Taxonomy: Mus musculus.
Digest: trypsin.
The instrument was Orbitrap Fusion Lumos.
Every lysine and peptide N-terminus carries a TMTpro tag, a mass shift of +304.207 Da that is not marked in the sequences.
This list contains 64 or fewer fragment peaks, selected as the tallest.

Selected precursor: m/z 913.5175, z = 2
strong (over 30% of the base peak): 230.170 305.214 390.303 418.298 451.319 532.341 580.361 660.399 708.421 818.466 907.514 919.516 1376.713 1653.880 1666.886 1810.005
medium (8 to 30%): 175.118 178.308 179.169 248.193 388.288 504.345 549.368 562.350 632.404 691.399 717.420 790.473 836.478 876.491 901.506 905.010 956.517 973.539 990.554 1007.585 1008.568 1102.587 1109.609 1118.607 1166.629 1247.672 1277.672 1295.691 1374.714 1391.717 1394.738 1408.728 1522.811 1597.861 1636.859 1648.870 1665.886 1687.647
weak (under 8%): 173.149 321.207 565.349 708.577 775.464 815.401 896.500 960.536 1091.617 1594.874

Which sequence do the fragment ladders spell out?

The precursor sits at m/z 913.5175 with charge 2+, so the neutral mass is 1825.020 Da.

The y ladder begins at 19.018 (water plus a proton) and is read from the C-terminus:
y1 451.319: +432.301 = K(+304.21)
y2 580.361: +129.042 = E
y3 708.421: +128.060 = Q
y4 836.478: +128.057 = Q
y5 907.514: +71.036 = A
y6 1008.568: +101.054 = T
y7 1109.609: +101.041 = T
y8 1166.629: +57.020 = G
y10 1408.728: +242.099 = possibly N + Q
MH+ minus the last y ion: 417.30 = L/I with the terminal +304.21

b series from the N-terminal end, starting value H+ (1.007):
b1 418.298: +417.291 = L/I with the terminal +304.21
b2 532.341: +114.043 = N
b3 660.399: +128.058 = Q
b4 717.420: +57.021 = G
b5 818.466: +101.046 = T
b6 919.516: +101.050 = T
b7 990.554: +71.038 = A
b8 1118.607: +128.053 = Q
Whole peptide (MH+, less water) minus the last b ion: 689.41 = a stretch of undetermined residues

Record: peptide LNQGTTAQQEK, matched; mass 1825.019 Da, calculated. The ladders do not distinguish L from I.

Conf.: almost certain
Peak labels: cleaved tag (305.214) | a1+ (390.303) | b1+ (418.298) | y1+ (451.319) | a2+ (504.345) | b2+ (532.341) | y2-H2O+ (562.350) | y2+ (580.361) | a3+ (632.404) | b3+ (660.399) | y3-NH3+ (691.399) | y3+ (708.421) | b4+ (717.420) | a5+ (790.473) | b5+ (818.466) | y4+ (836.478) | b6-H2O+ (901.506) | p-NH3++ (905.010) | y5+ (907.514) | b6+ (919.516) | b7+ (990.554) | y6+ (1008.568) | y7+ (1109.609) | b8+ (1118.607) | y8+ (1166.629) | y9-NH3+ (1277.672) | y10-NH3+ (1391.717) | y10+ (1408.728)